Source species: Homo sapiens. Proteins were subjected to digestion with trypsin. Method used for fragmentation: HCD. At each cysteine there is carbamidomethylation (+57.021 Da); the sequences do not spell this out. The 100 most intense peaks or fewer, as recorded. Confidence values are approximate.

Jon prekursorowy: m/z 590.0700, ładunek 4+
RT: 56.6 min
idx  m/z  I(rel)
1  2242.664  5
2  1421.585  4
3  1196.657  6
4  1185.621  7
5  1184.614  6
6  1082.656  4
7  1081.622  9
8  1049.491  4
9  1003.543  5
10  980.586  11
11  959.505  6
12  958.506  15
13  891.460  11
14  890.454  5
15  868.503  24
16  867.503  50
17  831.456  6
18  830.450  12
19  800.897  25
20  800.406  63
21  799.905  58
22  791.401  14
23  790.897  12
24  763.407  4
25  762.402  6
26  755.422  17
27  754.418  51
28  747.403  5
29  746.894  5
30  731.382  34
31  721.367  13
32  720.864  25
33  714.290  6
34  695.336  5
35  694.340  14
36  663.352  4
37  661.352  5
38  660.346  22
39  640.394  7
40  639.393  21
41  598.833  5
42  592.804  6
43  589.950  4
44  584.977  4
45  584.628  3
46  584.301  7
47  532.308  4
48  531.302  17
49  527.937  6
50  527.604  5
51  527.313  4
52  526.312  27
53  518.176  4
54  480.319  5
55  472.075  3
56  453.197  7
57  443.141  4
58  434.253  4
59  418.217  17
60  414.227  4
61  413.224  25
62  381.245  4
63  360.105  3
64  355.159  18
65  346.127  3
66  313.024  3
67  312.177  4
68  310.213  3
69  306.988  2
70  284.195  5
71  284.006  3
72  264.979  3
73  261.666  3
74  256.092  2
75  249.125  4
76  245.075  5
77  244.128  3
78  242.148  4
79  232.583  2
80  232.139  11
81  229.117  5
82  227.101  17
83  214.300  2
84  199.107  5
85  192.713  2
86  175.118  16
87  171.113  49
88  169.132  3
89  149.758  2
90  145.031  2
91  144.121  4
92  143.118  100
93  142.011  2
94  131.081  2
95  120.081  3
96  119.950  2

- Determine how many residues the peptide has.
  Residues: 21.

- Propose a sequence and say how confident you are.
  AVLPVPPEELQPEQVAELWGR
Conf.: very high

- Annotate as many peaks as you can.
  143.118 [a2], 171.113 [b2], 731.382 [y6], 660.346 [y5], 355.159 [internal-QPE], 418.217 [y3], 531.302 [y4], 175.118 [y1], 958.506 [y8], 694.340 [internal-PPEELQ], 830.450 [y7], 232.139 [y2], 453.197 [internal-PPEE], 1185.621 [y10 isotope], 959.505 [y8 isotope], 831.456 [y7 isotope], 592.804 [y10^2+], 1184.614 [y10], 661.352 [y5 isotope], 284.195 [b3], 480.319 [b5], 695.336 [internal-PPEELQ isotope], 532.308 [y4 isotope], 381.245 [b4], 144.121 [a2 isotope], 310.213 [internal-VLP]

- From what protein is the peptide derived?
  Epidermal growth factor-like protein 8 (EGFL8, Q99944), residues 238 to 258.

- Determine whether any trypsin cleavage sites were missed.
  Count: 0.